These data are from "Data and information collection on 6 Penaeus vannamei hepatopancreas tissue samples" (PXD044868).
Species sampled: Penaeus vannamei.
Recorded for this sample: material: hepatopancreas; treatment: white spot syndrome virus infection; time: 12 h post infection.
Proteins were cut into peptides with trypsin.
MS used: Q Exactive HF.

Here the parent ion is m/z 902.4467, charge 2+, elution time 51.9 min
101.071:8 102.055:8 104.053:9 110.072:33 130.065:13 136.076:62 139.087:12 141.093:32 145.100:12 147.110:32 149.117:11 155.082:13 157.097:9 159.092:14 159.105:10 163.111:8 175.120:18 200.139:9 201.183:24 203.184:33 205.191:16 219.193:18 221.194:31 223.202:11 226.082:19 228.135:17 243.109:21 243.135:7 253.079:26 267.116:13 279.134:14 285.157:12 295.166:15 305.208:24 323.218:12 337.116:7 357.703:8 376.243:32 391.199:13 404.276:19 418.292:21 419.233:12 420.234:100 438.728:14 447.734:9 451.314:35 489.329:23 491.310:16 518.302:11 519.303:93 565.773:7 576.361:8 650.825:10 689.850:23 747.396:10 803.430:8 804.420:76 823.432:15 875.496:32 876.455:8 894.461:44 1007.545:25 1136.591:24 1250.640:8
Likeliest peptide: [+304.2054]-ALSC[+57.0215]SALENQMYL
Match probability: 0.99
Mods: an iTRAQ 8-plex tag on the N-terminus and carbamidomethylation on C4; Theoretical neutral mass: 1802.8850 Da; Intensity explained: 22%; From protein: Putative vanin-like protein 1 (C7M84_010295, A0A3R7Q8P6); Residues: 147-159; Organism: Penaeus vannamei; Measured neutral mass: 1802.879 Da; Residues the ladder does not order: C4-S5, Q10-M11, Y12-L13
Labelled peaks: 101.07 -> Q immonium, 102.06 -> E immonium, 104.05 -> M immonium, 136.08 -> Y immonium, 295.17 -> y2, 376.24 -> b1, 489.33 -> b2, 576.36 -> b3, 823.43 -> b5, 876.46 -> b6-18, 894.46 -> b6, 1007.55 -> b7, 1136.59 -> b8, 1250.64 -> b9